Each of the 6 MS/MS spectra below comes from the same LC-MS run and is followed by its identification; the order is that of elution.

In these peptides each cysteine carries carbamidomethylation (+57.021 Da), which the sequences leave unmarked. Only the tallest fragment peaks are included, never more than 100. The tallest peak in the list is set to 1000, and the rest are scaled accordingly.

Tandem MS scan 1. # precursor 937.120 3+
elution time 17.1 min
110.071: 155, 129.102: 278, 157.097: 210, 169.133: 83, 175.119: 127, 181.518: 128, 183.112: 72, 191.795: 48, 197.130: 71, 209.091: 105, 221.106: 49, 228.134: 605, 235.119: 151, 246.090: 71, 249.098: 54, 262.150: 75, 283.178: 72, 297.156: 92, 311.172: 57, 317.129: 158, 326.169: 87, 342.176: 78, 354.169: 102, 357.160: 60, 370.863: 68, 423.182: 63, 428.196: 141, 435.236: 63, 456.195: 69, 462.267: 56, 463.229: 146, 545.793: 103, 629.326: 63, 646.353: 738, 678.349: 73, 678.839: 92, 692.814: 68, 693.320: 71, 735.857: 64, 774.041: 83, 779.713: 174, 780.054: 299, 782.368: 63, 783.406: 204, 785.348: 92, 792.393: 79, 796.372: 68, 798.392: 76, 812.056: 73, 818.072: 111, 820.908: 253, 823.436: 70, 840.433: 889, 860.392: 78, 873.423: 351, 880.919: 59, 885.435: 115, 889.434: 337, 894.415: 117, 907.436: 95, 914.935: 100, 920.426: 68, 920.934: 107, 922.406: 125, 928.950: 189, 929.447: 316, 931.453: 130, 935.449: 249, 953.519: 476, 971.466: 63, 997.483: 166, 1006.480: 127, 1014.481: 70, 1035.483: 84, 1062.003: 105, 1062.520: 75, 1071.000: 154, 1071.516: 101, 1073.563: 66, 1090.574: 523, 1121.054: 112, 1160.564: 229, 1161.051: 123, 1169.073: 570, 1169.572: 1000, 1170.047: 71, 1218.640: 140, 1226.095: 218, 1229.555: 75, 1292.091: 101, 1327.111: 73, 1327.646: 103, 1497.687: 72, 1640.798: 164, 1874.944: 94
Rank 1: GVAMNPVEHPHGGGNHQHIGHPSTVSR
Probability: 99%
Assigned peaks: {"y(22)²⁺ isotope": 1169.572, "y(8)": 840.433, "y(6)": 646.353, "b(3)": 228.134, "y(22)²⁺": 1169.073, "y(10)": 1090.574, "y(9)": 953.519, "y(17)²⁺": 889.434, "y(18)-NH3²⁺": 929.447, "a(2)": 129.102, "y(16)²⁺": 820.908, "b(9)": 935.449, "y(22)-NH3²⁺": 1160.564, "y(23)²⁺": 1226.095, "b(2)": 157.097, "y(7)": 783.406, "y(18)-H2O²⁺": 928.950, "y(19)-H2O²⁺": 997.483, "y(16)": 1640.798, "int AMN": 317.129, "imm(H)": 110.071, "y(20)²⁺": 1071.000, "int HP": 235.119, "int PVEH": 463.229, "y(11)": 1218.640, "parent-NH3³⁺": 931.453, "y(1)": 175.119, "y(19)²⁺": 1006.480, "y(20)-H2O²⁺": 1062.003, "y(10)²⁺": 545.793, "int PVE": 326.169, "int PV-CO": 169.133, "y(15)²⁺": 792.393, "b(17)²⁺": 860.392, "b(8)": 798.392, "y(2)": 262.150, "y(12)²⁺": 678.349, "int MN": 246.090, "int PV": 197.130, "b(10)-H2O": 1014.481, "b(5)-NH3": 456.195, "b(16)²⁺": 796.372, "y(10)-NH3": 1073.563, "y(6)-NH3": 629.326, "y(17)-NH3²⁺": 880.919, "int NPV": 311.172, "y(4)": 462.267}

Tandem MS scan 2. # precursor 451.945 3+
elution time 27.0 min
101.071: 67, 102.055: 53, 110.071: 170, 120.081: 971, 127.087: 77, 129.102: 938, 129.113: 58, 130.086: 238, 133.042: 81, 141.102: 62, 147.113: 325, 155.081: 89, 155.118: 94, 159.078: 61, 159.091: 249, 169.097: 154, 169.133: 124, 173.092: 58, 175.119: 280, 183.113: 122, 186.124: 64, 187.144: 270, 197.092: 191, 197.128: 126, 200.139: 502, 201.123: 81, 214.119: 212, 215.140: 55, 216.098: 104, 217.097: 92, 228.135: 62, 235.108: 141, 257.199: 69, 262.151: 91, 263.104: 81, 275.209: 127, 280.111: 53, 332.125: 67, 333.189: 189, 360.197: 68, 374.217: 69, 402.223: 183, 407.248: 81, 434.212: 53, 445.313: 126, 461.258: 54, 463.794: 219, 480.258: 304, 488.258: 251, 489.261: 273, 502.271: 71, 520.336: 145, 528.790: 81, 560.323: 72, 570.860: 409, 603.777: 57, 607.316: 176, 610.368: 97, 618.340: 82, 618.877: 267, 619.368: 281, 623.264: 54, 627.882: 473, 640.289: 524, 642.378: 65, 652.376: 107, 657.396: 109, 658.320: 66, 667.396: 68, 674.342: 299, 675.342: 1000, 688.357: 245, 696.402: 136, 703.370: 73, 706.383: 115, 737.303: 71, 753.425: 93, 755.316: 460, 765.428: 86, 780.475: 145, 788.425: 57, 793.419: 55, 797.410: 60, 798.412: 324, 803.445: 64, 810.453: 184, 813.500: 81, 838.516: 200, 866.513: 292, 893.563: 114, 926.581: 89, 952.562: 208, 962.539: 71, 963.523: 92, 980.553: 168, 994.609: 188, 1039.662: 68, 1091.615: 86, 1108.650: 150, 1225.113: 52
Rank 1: VNTLIRPDGLKK
Probability: 99%
Assigned peaks: {"y(1)-H2O": 129.102, "y(11)²⁺": 627.882, "y(10)²⁺": 570.860, "y(1)": 147.113, "y(11)-NH3²⁺": 619.368, "y(11)-H2O²⁺": 618.877, "y(1)-NH3": 130.086, "y(8)²⁺": 463.794, "b(2)": 214.119, "b(2)-NH3": 197.092, "y(9)²⁺": 520.336, "y(2)": 275.209, "y(4)": 445.313, "y(6)": 657.396, "y(8)": 926.581, "y(7)": 813.500, "y(7)²⁺": 407.248, "y(2)-H2O": 257.199, "y(9)": 1039.662, "a(2)": 186.124, "imm(R)": 129.113}
Likely also present: FDCFASR (2+), giving y(1) 175.119, y(2) 262.151, b(2) 263.104, y(3) 333.189, y(4) 480.258, y(5) 640.289, y(6) 755.316

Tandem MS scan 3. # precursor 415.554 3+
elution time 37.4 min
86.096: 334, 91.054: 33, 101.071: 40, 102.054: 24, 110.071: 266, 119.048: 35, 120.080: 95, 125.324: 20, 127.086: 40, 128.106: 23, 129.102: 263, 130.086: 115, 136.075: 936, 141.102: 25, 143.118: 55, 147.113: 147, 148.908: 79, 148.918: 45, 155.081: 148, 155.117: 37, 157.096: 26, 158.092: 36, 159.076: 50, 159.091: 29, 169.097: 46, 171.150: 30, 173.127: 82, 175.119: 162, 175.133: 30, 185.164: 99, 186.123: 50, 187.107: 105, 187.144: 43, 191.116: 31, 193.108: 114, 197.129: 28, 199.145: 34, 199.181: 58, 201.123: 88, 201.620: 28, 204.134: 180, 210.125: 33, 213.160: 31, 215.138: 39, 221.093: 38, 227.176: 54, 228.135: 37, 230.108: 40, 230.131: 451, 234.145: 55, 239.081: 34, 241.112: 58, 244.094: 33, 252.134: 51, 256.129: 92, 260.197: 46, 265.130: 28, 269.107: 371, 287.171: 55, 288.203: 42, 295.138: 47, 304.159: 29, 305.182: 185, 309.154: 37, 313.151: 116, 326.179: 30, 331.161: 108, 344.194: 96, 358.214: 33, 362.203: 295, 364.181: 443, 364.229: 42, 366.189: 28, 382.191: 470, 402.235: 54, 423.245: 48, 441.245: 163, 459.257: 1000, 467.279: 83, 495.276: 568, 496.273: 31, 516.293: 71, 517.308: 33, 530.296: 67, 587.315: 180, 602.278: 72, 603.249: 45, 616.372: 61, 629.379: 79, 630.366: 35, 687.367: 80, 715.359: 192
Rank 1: HMLLYGAPGTGK
Probability: 99%
Assigned peaks: {"y(5)": 459.257, "imm(Y)": 136.075, "b(4)": 495.276, "b(3)": 382.191, "y(5)²⁺": 230.131, "b(3)-H2O": 364.181, "b(2)": 269.107, "imm(L/I)": 86.096, "y(4)": 362.203, "imm(H)": 110.071, "y(1)-H2O": 129.102, "b(6)": 715.359, "y(3)": 305.182, "y(2)": 204.134, "y(7)": 587.315, "y(5)-H2O": 441.245, "int PG": 155.081, "y(1)": 147.113, "int PGTG": 313.151, "y(1)-NH3": 130.086, "y(2)-NH3": 187.107, "y(4)-H2O": 344.194, "int PGT": 256.129, "a(4)": 467.279, "a(6)": 687.367, "y(6)": 530.296, "int LL-CO": 199.181, "a(2)": 241.112, "y(3)-H2O": 287.171, "int LL": 227.176, "y(2)-H2O": 186.123, "int GT": 159.076, "int AP": 169.097, "int PG-CO": 127.086, "int YG": 221.093, "int MLL": 358.214, "int AP-CO": 141.102}

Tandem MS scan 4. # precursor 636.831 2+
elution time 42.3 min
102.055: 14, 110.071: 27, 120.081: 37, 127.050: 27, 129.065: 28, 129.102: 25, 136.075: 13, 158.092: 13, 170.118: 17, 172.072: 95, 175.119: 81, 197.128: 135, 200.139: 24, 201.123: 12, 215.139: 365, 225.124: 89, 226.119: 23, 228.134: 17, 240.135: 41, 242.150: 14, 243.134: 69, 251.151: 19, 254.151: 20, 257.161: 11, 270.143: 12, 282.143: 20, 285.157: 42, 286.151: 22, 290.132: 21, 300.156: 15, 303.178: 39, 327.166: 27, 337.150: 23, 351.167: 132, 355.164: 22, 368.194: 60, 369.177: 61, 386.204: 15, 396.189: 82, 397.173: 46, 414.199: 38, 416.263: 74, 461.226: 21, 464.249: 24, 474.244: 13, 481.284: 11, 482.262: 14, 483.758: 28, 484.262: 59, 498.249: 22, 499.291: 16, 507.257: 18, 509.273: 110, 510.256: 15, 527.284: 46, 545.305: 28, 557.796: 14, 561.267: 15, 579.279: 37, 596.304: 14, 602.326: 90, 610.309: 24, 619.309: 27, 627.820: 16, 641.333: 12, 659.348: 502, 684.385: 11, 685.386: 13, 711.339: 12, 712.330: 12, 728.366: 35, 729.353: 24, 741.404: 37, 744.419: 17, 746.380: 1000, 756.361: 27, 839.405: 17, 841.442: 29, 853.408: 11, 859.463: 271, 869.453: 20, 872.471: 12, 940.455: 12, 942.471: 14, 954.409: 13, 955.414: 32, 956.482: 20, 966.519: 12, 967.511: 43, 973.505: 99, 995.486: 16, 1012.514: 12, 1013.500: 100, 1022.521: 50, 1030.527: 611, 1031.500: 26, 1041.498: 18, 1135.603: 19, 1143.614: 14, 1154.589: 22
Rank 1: EIGNLSGGELQR
Probability: 99%
Assigned peaks: {"y(7)": 746.380, "y(10)": 1030.527, "y(6)": 659.348, "a(2)": 215.139, "y(8)": 859.463, "b(5)-H2O": 509.273, "y(10)-NH3": 1013.500, "y(9)": 973.505, "int GN": 172.072, "y(5)": 602.326, "b(2)-H2O": 225.124, "b(4)-H2O": 396.189, "y(1)": 175.119, "y(3)": 416.263, "b(2)": 243.134, "b(4)-NH3": 397.173, "b(5)": 527.284, "int IGN": 285.157, "y(2)": 303.178, "b(4)": 414.199, "y(4)": 545.305, "y(7)-NH3": 729.353, "int NL-CO": 200.139, "y(2)-NH3": 286.151, "b(3)-H2O": 282.143, "y(9)-NH3": 956.482, "y(10)-NH3²⁺": 507.257, "int NL": 228.134, "a(5)": 499.291, "a(4)": 386.204, "b(3)": 300.156, "b(5)-NH3": 510.256, "int LQ": 242.150, "a(1)": 102.055, "b(6)-H2O": 596.304, "y(11)": 1143.614, "y(1)-NH3": 158.092, "y(6)-H2O": 641.333, "int LS": 201.123, "y(10)-H2O": 1012.514}

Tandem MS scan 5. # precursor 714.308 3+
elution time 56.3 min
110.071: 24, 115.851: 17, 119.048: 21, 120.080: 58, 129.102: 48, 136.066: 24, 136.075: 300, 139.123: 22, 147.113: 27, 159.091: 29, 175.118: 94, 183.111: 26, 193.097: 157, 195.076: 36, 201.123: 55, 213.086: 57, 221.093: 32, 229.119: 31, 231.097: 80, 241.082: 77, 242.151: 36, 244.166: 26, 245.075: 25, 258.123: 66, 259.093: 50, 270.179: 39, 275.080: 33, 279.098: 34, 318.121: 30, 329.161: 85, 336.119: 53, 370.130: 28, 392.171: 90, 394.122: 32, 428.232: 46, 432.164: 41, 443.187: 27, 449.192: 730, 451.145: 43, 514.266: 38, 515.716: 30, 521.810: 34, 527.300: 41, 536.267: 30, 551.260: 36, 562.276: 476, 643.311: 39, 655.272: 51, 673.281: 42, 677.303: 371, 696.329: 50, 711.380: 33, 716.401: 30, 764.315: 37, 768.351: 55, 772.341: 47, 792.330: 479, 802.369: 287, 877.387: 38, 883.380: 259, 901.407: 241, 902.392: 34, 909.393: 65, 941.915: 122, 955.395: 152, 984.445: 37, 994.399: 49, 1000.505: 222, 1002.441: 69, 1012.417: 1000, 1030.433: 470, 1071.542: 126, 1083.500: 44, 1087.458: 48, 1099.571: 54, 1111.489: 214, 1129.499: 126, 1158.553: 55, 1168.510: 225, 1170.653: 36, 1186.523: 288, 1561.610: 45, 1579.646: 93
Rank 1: EEEERLDEVGYDDIGGCR
Probability: 99%
Assigned peaks: {"y(9)": 1012.417, "y(4)": 449.192, "y(7)": 792.330, "y(5)": 562.276, "b(8)": 1030.433, "y(6)": 677.303, "imm(Y)": 136.075, "b(10)": 1186.523, "b(7)-H2O": 883.380, "b(10)-H2O": 1168.510, "y(10)": 1111.489, "int GY-CO": 193.097, "y(8)": 955.395, "b(9)": 1129.499, "y(16)²⁺": 941.915, "y(1)": 175.118, "b(13)": 1579.646, "y(3)": 392.171, "a(2)": 231.097, "b(2)-H2O": 241.082, "a(8)": 1002.441, "b(6)-H2O": 768.351, "int LD-CO": 201.123, "int GYD": 336.119, "b(5)-H2O": 655.272, "b(2)": 259.093, "y(9)-H2O": 994.399, "int GYDD": 451.145, "b(5)": 673.281, "y(4)-NH3": 432.164, "int ERLD": 514.266, "y(15)²⁺": 877.387, "int YD": 279.098, "int GGC": 275.080, "int GY": 221.093, "int YDD": 394.122, "int LD": 229.119, "y(2)-NH3": 318.121, "b(8)²⁺": 515.716, "int DE": 245.075}

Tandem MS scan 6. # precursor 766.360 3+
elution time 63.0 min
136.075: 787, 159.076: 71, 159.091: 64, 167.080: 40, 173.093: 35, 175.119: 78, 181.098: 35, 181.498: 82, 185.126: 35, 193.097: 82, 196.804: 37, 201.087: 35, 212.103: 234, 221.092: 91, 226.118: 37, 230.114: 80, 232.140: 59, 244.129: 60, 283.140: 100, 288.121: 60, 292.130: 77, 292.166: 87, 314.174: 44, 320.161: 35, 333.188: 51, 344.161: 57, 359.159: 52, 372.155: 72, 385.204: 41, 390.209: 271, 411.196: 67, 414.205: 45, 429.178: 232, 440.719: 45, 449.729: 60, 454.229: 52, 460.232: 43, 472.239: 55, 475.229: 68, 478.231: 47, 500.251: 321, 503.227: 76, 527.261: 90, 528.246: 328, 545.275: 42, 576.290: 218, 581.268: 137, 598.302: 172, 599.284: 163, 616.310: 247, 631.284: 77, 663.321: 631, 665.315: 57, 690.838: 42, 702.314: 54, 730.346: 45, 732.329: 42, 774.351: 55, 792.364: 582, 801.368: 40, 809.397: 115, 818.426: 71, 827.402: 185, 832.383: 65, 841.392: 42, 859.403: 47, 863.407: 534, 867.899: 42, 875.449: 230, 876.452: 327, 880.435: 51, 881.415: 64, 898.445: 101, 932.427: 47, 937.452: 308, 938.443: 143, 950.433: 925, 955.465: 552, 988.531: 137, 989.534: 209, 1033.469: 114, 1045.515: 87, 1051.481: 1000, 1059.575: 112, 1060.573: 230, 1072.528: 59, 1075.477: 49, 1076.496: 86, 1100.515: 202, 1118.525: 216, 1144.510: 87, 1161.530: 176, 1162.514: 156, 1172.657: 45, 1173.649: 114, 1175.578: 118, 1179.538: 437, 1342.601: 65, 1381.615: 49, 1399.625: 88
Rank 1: QPYGVAPNAGYQTSAESWGTGR
Probability: 99%
Assigned peaks: {"y(10)": 1051.481, "y(9)": 950.433, "imm(Y)": 136.075, "y(6)": 663.321, "y(7)": 792.364, "b(10)": 955.465, "y(8)": 863.407, "y(11)": 1179.538, "b(5)-NH3": 528.246, "b(10)-H2O": 937.452, "y(4)": 390.209, "b(6)": 616.310, "int PN": 212.103, "b(4)-NH3": 429.178, "y(5)": 576.290, "b(11)": 1118.525, "b(11)-H2O": 1100.515, "b(8)": 827.402, "y(11)-H2O": 1161.530, "b(6)-H2O": 598.302, "b(6)-NH3": 599.284, "y(11)-NH3": 1162.514, "b(10)-NH3": 938.443, "y(11)-H2O²⁺": 581.268, "b(8)-H2O": 809.397, "y(10)-H2O": 1033.469, "b(9)": 898.445, "int APN": 283.140, "int YG": 221.092, "b(5)-H2O": 527.261, "y(13)": 1399.625, "y(21)-NH3²⁺": 1076.496, "int YG-CO": 193.097, "int QT": 230.114, "y(1)": 175.119, "int PNAGYQ": 631.284, "int YQ": 292.130, "int PNAGY": 503.227, "b(3)-NH3": 372.155, "int SA": 159.076, "y(16)-H2O²⁺": 832.383, "y(12)": 1342.601, "imm(W)": 159.091, "b(9)-NH3": 881.415, "int SAE": 288.121, "y(2)": 232.140, "y(7)-H2O": 774.351, "b(9)-H2O": 880.435, "y(3)": 333.188, "y(13)-H2O": 1381.615, "y(9)-H2O": 932.427, "y(17)-H2O²⁺": 867.899, "b(5)": 545.275, "b(2)": 226.118, "int AE": 201.087, "int AE-CO": 173.093, "int YGV": 320.161}

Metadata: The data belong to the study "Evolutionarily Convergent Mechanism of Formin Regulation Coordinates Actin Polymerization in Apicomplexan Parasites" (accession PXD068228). Species sampled: Toxoplasma gondii ME49. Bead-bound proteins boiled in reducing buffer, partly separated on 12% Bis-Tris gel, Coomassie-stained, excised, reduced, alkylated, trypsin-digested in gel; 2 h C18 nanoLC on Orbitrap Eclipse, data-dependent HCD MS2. Recorded for this sample: strain: ME49; extract: in-gel tryptic digest. Proteolysis was carried out with trypsin. Instrument used: Orbitrap Eclipse.